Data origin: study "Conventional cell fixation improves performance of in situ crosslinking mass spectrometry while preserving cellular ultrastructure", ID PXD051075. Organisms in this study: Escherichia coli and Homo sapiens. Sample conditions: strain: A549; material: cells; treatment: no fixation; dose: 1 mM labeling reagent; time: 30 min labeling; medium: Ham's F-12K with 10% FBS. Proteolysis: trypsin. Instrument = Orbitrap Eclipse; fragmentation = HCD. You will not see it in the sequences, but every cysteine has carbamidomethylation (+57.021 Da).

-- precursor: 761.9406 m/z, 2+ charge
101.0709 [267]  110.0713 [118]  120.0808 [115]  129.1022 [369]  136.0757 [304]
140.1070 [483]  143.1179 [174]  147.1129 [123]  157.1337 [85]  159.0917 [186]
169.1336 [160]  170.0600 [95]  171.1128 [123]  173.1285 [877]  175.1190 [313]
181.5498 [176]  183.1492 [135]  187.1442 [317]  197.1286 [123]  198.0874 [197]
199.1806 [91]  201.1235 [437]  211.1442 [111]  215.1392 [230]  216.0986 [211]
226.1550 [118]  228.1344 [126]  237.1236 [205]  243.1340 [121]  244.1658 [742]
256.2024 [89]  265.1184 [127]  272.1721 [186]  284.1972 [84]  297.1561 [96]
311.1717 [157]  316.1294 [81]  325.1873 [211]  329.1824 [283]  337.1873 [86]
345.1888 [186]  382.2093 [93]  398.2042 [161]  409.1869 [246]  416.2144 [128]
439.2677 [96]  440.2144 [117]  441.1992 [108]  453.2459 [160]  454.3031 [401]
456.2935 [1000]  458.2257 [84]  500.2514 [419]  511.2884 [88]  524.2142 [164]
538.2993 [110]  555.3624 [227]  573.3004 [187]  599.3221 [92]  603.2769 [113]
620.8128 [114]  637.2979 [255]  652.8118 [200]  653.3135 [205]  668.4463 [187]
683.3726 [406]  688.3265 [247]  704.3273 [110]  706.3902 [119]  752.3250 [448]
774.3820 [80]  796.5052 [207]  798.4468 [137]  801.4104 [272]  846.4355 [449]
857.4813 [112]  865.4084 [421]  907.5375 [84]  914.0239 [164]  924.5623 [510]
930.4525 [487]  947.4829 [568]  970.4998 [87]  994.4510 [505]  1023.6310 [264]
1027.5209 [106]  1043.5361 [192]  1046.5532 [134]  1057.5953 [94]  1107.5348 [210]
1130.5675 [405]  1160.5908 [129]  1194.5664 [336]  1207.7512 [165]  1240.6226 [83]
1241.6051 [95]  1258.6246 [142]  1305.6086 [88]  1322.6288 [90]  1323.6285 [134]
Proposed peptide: WEK[+56.0262]VQQLVPK[+56.0262]R [strong]
PTMs: propionylation on K3 and propionylation on K10
Formula: C71H115N19O18
Calculated monoisotopic mass: 1521.8667 Da
Intensity explained: 19%
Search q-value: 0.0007
Species: Homo sapiens
Precursor neutral mass: 1521.867 Da
Order not fixed by the main ion series: W1-E2, P9-K10
Explained peaks: immonium Q = 101.0709, immonium W = 159.0917, y1+ = 175.1190, b2+ = 316.1294, y3-NH3+ = 439.2677, y3+ = 456.2935, b3+ = 500.2514, y4+ = 555.3624, b4+ = 599.3221, y5+ = 668.4463, y6+ = 796.5052, y7-NH3+ = 907.5375, y7+ = 924.5623, y8+ = 1023.6310, y9+ = 1207.7512